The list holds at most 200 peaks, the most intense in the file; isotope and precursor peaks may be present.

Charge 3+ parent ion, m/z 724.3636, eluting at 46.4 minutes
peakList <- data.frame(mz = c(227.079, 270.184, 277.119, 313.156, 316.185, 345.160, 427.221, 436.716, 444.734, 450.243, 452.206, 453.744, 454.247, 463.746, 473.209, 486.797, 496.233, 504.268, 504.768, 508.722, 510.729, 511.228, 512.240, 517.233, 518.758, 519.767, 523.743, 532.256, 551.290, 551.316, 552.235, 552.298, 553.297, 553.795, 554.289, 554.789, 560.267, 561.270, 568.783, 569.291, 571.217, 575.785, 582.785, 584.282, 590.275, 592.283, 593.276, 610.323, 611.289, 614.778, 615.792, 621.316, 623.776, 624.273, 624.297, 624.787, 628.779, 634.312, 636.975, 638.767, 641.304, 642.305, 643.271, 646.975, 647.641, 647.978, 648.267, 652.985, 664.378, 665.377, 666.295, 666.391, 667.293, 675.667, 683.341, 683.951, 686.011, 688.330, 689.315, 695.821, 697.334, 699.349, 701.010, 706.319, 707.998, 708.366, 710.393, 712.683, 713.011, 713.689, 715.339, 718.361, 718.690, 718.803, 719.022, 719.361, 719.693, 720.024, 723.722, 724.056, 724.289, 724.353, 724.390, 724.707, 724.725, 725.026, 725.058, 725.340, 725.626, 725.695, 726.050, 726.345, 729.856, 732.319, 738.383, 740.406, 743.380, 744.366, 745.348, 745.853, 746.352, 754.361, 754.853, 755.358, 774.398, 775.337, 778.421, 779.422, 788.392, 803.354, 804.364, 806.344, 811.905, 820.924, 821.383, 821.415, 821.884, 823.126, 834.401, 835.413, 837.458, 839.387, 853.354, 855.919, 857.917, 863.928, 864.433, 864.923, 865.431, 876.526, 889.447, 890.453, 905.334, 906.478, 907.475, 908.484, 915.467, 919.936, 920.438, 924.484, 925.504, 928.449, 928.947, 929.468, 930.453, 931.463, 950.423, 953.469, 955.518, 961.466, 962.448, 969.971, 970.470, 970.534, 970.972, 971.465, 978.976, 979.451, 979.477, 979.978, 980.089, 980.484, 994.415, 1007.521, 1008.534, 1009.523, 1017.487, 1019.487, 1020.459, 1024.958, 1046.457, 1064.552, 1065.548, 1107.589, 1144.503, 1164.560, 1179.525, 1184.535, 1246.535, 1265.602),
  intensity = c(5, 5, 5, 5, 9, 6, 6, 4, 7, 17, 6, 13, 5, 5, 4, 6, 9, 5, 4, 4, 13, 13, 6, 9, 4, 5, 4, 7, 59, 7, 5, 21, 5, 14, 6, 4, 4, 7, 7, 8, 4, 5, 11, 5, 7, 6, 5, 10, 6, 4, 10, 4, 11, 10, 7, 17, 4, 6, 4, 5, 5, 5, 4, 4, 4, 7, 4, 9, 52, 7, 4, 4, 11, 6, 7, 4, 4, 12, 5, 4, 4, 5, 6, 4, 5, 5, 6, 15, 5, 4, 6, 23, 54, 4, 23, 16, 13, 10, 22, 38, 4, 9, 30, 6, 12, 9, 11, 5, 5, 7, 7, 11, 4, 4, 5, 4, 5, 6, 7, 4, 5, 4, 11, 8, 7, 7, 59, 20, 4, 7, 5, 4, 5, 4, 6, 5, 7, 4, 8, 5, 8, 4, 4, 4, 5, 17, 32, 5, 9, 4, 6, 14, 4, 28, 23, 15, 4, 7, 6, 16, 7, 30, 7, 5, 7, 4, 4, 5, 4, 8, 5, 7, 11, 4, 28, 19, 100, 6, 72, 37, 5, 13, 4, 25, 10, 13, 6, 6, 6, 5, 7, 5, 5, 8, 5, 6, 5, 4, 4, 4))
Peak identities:
450.243  y3 +QFR
551.290  y4 +T
664.378  y5 +I
778.421  y6 +N
906.478  y7 +Q
453.744  y7++
1007.521  y8 +T
504.268  y8++
699.349  y11++ +ENF
863.928  y14++ +SNK
928.449  y15++ +E
978.976  y16++ +T
652.985  y16+++
316.185  b3 +TLT
532.256  b5 +ES
774.398  b7 +NK
1017.487  b9 +EN
1164.560  b10 +F
582.785  b10++
1265.602  b11 +T
697.334  b12++ +Q
754.361  b13++ +N
889.447  y7-NH3
444.734  y7-H2O++
569.291  y9-NH3++
811.905  y13-NH3++
919.936  y15-NH3++
969.971  y16-H2O++
970.470  y16-NH3++
427.221  b4-H2O
624.297  b11-H2O++
624.787  b11-NH3++
688.330  b12-H2O++
745.348  b13-H2O++
718.361  precursor-H2O+++
718.690  precursor-NH3+++
454.247  y7++ iso1
504.768  y8++ iso1
552.298  y4 iso1
553.297  y4 iso2
665.377  y5 iso1
719.022  precursor-NH3+++ iso1
719.361  precursor-NH3+++ iso2
719.693  precursor-NH3+++ iso3
745.853  b13-H2O++ iso1
746.352  b13-H2O++ iso2
779.422  y6 iso1
864.433  y14++ iso1
907.475  y7 iso1
908.484  y7 iso2
920.438  y15-NH3++ iso1
928.947  y15++ iso1
979.477  y16++ iso1
979.978  y16++ iso2
980.484  y16++ iso3
Proposed peptides:
1) TLTESNKENFTQNITQFR - secure
Molecular formula: C93H147N27O33 | Precursor mass error: +1.6 ppm | Intensity explained: 50% | Bond coverage: 12 of 17 | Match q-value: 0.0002 | Order not shown by the fragments: T1-L2, N6-K7, E8-N9, Q16-R18

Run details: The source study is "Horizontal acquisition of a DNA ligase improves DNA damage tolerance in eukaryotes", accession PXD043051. Origin (species): Adineta vaga. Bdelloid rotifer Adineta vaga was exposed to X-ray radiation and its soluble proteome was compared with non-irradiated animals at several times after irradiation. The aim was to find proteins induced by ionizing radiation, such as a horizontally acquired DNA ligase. Recorded for this sample: material: whole animal soluble protein extract. Cleaved with trypsin. For these measurements the instrument was timsTOF Pro.